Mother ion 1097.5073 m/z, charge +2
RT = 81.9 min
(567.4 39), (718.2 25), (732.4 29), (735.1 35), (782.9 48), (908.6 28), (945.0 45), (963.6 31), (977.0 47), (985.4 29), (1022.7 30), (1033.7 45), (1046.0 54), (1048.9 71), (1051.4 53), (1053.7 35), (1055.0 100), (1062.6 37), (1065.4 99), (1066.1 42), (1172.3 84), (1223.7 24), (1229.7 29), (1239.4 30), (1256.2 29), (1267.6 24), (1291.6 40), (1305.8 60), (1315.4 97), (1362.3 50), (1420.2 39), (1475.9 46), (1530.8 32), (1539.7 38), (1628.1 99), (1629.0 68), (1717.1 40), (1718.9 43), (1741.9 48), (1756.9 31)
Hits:
1. LKPDIPEDTYM(ox)SFYPM(ox)SK [probable]
PTMs: oxidation on M11 and oxidation on M16 | Theoretical neutral mass: 2193.0010 Da | Bonds covered: 6 of 17 | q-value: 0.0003 | Precursor neutral mass: 2193.000 Da
Fragment matches:
- 567.4: b5
- 908.6: b8
- 977.0: y16++
- 1022.7: y8
- 1530.8: y12
- 1717.1: b14

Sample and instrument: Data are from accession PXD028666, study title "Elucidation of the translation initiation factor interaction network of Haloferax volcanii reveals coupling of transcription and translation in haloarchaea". Biological source: Haloferax volcanii. Sample conditions: material: cytoplasmic extract, nickel affinity eluate; extract: His6-tag co-affinity isolation, tryptic digest. Protease used: trypsin. Measured on LTQ Orbitrap Velos (CID). Fragments were measured at unit resolution, so match them within 0.5 m/z.